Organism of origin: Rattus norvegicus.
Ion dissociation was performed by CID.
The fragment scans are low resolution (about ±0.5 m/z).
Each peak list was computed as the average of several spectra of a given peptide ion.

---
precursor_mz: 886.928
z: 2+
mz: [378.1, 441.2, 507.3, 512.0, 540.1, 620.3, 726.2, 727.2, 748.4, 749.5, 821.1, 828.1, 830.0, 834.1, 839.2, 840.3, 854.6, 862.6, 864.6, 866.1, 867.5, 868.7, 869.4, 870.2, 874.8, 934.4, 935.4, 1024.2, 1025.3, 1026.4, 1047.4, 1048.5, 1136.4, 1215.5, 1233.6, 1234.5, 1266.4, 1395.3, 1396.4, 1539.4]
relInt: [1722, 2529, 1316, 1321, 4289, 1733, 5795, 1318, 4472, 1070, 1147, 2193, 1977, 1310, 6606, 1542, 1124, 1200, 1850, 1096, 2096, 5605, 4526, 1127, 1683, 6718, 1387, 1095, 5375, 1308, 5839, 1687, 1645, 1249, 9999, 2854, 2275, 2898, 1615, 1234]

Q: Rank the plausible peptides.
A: Q[Gln->pyro-Glu]DVDVWLWQLEGSSK (99%)

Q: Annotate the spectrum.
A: y(4) (378.1); b(4) (441.2); y(5) (507.3); a(5) (512.0); b(5) (540.1); y(6) (620.3); b(6) (726.2); b(6) isotope (727.2); y(7) (748.4); y(7) isotope (749.5); b(7) (839.2); b(7) isotope (840.3); y(8) (934.4); y(8) isotope (935.4); b(8) (1025.3); b(8) isotope (1026.4); y(9) (1047.4); y(9) isotope (1048.5); b(9)-NH3 (1136.4); y(10)-H2O (1215.5); y(10) (1233.6); y(10) isotope (1234.5); b(10) (1266.4); b(13) (1539.4)